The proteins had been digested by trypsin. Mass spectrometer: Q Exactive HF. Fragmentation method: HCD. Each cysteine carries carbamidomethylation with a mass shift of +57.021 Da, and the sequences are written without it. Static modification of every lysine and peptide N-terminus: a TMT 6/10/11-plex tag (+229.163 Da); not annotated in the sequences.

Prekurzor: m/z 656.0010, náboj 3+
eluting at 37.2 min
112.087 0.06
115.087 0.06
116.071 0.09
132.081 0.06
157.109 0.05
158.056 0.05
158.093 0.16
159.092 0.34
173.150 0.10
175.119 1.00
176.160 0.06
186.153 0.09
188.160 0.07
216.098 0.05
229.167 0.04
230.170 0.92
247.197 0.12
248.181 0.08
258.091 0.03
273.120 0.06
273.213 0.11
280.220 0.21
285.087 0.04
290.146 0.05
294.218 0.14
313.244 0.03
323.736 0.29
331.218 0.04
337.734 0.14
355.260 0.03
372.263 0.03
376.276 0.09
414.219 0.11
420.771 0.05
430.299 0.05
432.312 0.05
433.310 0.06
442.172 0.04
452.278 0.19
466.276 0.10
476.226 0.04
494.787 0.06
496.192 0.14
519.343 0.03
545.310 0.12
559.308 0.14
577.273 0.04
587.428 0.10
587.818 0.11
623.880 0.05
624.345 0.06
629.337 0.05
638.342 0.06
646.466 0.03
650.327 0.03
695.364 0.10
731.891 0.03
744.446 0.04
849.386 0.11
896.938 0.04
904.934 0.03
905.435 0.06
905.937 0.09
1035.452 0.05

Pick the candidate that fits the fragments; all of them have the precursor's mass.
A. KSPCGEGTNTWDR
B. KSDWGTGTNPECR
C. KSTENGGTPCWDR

The answer is A, KSPCGEGTNTWDR.

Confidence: 99%
Identified fragments:
immonium R-NH3 112.087
y1-H2O 157.109
y1-NH3 158.093
immonium W 159.092
y1 175.119
internal TN 216.098
intact tag 230.170
internal PC 258.091
y2-NH3 273.120
y2 290.146
b1++ 294.218
b2++ 337.734
b4++ 466.276
y3 476.226
b5++ 494.787
b6++ 559.308
y4 577.273
b1 587.428
b7++ 587.818
b8-H2O++ 629.337
b8++ 638.342
a2 646.466
precursor-NH3+++ 650.327
b9++ 695.364
y7 849.386
y9 1035.452